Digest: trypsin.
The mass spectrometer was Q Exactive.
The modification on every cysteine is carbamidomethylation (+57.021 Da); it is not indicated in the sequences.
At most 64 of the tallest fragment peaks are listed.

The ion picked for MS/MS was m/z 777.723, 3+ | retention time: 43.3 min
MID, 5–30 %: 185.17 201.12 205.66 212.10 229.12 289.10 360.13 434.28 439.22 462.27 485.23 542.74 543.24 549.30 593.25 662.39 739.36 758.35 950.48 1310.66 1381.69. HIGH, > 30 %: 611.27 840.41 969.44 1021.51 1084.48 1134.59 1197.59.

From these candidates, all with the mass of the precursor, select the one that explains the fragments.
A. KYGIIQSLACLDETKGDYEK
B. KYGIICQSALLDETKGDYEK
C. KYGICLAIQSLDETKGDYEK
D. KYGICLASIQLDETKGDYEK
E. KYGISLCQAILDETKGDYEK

Option E. Per candidate, the matched b and y ions number 11 for A, 15 for B, 11 for C, 11 for D and 17 for E.

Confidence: very high
Ions assigned:
- y3, 439.22
- y5, 611.27
- y6, 739.36
- y7, 840.41
- y8, 969.44
- y8++, 485.23
- y9, 1084.48
- y9++, 542.74
- y10, 1197.59
- y11, 1310.66
- y12, 1381.69
- b4, 462.27
- b5, 549.30
- b6, 662.39
- b8, 950.48
- b9, 1021.51
- b10, 1134.59
- y5-H2O, 593.25
- a4, 434.28
- internal IS, 201.12
- internal LD, 229.12
- internal CQ, 289.10
- internal CQA, 360.13
- y9++ iso1, 543.24